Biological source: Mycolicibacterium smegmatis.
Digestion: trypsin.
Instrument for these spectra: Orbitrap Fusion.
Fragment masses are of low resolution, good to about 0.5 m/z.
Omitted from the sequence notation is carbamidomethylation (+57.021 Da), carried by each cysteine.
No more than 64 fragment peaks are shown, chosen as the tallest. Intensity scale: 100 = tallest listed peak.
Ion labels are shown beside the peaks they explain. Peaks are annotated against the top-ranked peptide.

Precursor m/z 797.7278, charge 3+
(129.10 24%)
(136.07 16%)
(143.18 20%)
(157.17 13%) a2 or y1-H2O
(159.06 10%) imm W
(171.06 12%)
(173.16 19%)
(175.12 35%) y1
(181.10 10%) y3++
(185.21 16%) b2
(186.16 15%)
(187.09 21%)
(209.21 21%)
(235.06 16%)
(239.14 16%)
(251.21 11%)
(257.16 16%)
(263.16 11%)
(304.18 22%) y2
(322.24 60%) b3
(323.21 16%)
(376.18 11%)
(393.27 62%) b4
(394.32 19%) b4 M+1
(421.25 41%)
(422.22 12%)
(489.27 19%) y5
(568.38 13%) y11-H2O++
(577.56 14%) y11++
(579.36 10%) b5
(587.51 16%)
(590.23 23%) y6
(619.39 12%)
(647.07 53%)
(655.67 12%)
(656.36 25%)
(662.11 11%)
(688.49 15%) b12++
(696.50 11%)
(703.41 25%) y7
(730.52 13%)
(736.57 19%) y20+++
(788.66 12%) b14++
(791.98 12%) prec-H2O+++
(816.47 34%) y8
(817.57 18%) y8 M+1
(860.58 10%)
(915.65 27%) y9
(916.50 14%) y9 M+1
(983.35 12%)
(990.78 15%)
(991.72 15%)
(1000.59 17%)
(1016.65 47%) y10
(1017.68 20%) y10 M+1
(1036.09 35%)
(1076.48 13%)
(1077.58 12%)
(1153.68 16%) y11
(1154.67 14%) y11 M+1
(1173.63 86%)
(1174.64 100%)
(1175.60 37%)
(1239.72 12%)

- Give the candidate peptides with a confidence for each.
  ALHAWENDDSVHTVLLTGAGER, firm, 99%

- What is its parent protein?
  3-hydroxyisobutyryl-CoA hydrolase (echA9, I7GDU3), residues 40 to 61.